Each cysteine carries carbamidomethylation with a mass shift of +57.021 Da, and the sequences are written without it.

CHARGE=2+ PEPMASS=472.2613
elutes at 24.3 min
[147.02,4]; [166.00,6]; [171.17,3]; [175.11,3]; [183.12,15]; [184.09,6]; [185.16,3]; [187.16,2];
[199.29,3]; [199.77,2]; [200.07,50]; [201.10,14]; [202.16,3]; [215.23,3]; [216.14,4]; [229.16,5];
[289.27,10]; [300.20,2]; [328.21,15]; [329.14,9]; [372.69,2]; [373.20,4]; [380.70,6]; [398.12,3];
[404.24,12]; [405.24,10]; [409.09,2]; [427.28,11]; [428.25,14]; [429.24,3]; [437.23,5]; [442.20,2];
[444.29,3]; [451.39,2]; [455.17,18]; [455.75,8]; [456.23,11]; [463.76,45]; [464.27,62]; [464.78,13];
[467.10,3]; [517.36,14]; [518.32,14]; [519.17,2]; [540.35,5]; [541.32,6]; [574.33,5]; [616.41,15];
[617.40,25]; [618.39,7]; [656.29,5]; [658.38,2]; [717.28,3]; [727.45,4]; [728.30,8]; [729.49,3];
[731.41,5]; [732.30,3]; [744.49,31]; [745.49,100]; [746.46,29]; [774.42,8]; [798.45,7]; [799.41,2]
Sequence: AQQVLDAAK (prob. 99%)
Chemical formula: C40H70N12O14
Calculated monoisotopic mass: 942.5134 Da
Precursor error: -5.7 ppm
Bond coverage: 5 of 8
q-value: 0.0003
From protein: Nucleolar protein 56 (AB1Y20_023703, A0AB34JFG4)
Observed mass: 942.508 Da
Annotation: {"b2-NH3": 183.12, "b2": 200.07, "y3": 289.27, "a3": 300.20, "b3": 328.21, "y4": 404.24, "b4": 427.28, "y5": 517.36, "b5": 540.35, "y6": 616.41, "y7-NH3": 727.45, "y7": 744.49}

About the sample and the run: Sampled organism(s): Prymnesium parvum. Sample details: strain: 12B1; material: lyophilized cell pellet; extract: tryptic peptides (urea/SDS lysate). Digested with trypsin. Instrument and fragmentation method: Orbitrap Fusion, CID. Fragment m/z values are accurate only to about 0.5.